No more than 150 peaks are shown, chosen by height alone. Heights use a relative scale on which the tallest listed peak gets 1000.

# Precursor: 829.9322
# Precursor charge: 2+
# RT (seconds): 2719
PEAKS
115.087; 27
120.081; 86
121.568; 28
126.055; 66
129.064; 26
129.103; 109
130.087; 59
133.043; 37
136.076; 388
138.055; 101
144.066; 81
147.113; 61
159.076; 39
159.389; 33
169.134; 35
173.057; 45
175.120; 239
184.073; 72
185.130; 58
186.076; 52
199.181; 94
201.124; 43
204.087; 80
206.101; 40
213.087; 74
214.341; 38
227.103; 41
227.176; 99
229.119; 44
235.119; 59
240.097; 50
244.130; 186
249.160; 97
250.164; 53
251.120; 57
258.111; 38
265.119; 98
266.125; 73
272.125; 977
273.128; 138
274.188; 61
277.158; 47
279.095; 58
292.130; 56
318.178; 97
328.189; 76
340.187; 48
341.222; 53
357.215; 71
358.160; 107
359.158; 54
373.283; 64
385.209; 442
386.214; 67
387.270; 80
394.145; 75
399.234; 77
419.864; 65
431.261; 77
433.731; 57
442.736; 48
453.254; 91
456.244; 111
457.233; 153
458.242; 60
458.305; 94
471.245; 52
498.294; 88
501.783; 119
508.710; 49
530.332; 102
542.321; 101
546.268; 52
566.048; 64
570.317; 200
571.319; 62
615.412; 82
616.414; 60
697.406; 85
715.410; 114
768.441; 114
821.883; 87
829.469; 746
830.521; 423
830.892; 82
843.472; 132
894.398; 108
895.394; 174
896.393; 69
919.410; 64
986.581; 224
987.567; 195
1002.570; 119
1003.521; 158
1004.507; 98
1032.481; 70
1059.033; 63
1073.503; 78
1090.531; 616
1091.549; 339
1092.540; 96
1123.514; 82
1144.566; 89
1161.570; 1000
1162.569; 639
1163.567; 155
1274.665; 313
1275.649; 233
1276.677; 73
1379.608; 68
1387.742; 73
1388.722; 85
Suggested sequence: DGVLIASC(+57.02)QQEALVR
Probability: 99%
Next best: nothing close
Chemical formula: C69H119N21O24S | Bonds covered: 11 of 14 | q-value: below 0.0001 | Order not fixed by the main ion series: D1-G2, S7-C8, Q10-E11
Peak labels:
- y1, 175.120
- y2, 274.188
- y3, 387.270
- y4, 458.305
- y6, 715.410
- y7, 843.472
- y9, 1090.531
- y10, 1161.570
- y11, 1274.665
- y12, 1387.742
- b2, 173.057
- b3, 272.125
- b4, 385.209
- b5, 498.294
- y6-H2O, 697.406
- y9-NH3, 1073.503
- a3, 244.130
- a4, 357.215
- AS internal, 159.076
- IA internal, 185.130
- LI-CO internal, 199.181
- LI internal, 227.176
- QE-H2O internal, 240.097
- QE internal, 258.111
- imm. C(cam), 133.043
- b3 isotope, 273.128
- b4 isotope, 386.214
- y10 isotope, 1162.569
- y10 2nd isotope, 1163.567

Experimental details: The digestion used trypsin. The method of fragmentation was HCD.